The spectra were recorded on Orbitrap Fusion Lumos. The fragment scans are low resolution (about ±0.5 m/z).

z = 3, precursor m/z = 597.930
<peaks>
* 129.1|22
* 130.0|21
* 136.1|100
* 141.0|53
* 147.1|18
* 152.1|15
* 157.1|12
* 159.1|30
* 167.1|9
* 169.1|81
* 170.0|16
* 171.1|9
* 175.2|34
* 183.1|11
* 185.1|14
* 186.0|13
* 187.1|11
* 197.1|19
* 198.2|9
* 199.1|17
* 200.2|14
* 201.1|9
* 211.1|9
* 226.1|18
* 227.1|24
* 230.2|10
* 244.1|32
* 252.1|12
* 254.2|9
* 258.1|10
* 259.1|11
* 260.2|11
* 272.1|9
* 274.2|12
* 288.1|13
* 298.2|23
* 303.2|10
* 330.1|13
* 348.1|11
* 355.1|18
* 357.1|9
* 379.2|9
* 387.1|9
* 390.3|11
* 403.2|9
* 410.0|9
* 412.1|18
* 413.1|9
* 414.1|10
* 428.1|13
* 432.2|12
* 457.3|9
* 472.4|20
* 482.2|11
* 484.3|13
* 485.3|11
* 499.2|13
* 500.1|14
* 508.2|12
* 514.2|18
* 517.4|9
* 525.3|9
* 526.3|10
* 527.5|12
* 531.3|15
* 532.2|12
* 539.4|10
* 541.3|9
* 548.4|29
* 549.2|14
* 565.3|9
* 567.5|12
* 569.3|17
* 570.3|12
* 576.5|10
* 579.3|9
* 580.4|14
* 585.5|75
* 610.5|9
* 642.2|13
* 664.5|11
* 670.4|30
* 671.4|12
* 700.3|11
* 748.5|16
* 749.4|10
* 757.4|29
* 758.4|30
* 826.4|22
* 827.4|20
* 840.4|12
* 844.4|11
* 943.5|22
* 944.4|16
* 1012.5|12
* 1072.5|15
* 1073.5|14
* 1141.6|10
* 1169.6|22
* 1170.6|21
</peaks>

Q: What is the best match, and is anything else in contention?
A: S[+79.9663]VENLPECGITHEQR (prob. 99%)

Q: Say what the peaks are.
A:
  175.2 y1
  303.2 y2
  432.2 y3
  569.3 y4
  670.4 y5
  840.4 y7
  943.5 y8
  472.4 y8(2+)
  1072.5 y9
  1169.6 y10
  585.5 y10(2+)
  642.2 y11(2+)
  169.1 b2-H3PO4
  298.2 b3-H3PO4
  525.3 b5-H3PO4
  671.4 y5+i
  944.4 y8+i

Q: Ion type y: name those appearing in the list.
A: y1, y2, y3, y4, y5, y7, y8, y9, y10 and y11.

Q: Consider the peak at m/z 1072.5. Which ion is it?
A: For m/z 1072.5, the assignment is y9: the last 9 residues (ECGITHEQR), charge 1+.

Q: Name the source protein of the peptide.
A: Phosphatidylinositol 4-kinase beta (Pi4kb, Q8BKC8), residues 428 to 442.